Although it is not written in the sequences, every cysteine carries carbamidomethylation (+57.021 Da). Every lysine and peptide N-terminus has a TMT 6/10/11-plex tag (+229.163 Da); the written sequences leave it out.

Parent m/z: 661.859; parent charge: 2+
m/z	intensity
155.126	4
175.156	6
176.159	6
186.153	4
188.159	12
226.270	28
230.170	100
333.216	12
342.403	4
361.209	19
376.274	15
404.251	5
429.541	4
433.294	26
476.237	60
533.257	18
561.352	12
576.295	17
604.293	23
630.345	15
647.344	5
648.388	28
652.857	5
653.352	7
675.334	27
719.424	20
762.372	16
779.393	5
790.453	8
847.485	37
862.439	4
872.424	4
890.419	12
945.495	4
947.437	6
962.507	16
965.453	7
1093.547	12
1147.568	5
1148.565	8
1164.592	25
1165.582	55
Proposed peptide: MDGAASQGK (confident)
Mods: only the fixed ones
Molecular formula: C49[13C]8H97N13[15N]2O18S
Backbone bonds with an ion: 8 of 8
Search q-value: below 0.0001
Organism: Homo sapiens
Order taken from the database: none
Fragment matches: whole tag at 230.170; b2 at 476.237; y7 at 847.485; y4 at 648.388; b5 at 675.334; y2 at 433.294; b4 at 604.293; y5 at 719.424; b1 at 361.209; b3 at 533.257; a4 at 576.295; y8 at 962.507; b6 at 762.372; y1 at 376.274; a1 at 333.216; b7 at 890.419; y3 at 561.352; y6 at 790.453; p-17^2+ at 653.352; b8 at 947.437; p-18^2+ at 652.857; b7-18 at 872.424; y8-17 at 945.495

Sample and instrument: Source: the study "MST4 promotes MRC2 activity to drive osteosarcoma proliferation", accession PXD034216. The sample comes from Homo sapiens. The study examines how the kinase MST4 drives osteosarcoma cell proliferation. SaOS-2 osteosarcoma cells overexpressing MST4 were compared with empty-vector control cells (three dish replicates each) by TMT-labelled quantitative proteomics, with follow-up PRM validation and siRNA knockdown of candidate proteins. Experimental condition: strain: SaOS-2; material: osteosarcoma cells; tmt mix: MST4 overexpression and empty vector control, three replicates each. Protease used: trypsin. Fragment spectra were generated by HCD and measured on Orbitrap Fusion.